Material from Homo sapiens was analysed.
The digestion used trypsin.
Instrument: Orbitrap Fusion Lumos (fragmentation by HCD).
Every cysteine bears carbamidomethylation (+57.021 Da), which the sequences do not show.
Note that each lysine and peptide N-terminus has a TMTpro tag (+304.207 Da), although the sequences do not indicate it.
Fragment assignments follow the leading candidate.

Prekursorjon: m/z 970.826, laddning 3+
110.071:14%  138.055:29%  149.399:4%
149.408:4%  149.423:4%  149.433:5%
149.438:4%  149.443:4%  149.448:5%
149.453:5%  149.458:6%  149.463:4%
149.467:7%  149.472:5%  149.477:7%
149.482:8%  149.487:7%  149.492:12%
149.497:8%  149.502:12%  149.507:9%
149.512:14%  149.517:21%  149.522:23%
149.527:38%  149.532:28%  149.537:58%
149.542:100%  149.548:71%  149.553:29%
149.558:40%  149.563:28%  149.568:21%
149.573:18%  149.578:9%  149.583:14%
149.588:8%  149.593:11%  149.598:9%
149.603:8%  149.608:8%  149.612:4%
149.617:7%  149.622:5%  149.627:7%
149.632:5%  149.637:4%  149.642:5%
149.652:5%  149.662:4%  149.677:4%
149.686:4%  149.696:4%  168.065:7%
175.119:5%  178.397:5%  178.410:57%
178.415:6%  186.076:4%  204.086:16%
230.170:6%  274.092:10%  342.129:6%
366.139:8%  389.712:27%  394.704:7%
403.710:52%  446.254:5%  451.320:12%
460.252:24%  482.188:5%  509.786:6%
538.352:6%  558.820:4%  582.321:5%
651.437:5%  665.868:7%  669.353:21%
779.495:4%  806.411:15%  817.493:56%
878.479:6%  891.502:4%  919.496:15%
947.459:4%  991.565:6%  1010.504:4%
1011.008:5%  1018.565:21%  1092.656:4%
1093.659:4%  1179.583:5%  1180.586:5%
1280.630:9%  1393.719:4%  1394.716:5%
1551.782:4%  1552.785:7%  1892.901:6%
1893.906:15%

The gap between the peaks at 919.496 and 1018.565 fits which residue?
With a residue mass of 99.068, valine (V) matches the gap of 99.069.

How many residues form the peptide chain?
23 amino acid residues.

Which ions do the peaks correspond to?
m/z 110.071: imm(H)
m/z 175.119: y1
m/z 342.129: internal-PED
m/z 394.704: b4-H2O++
m/z 403.710: b4++
m/z 460.252: b5++
m/z 509.786: b6++
m/z 582.321: b2
m/z 669.353: b3
m/z 806.411: b4
m/z 817.493: y7
m/z 891.502: a5
m/z 919.496: b5
m/z 1018.565: b6
m/z 1179.583: y10
m/z 1180.586: y10 isotope
m/z 1280.630: y11
m/z 1393.719: y12
m/z 1394.716: y12 isotope
m/z 1551.782: y14
m/z 1552.785: y14 isotope
m/z 1892.901: y17

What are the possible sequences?
YNSHLVPEDGTLTCSDPGIYVLR [0.99]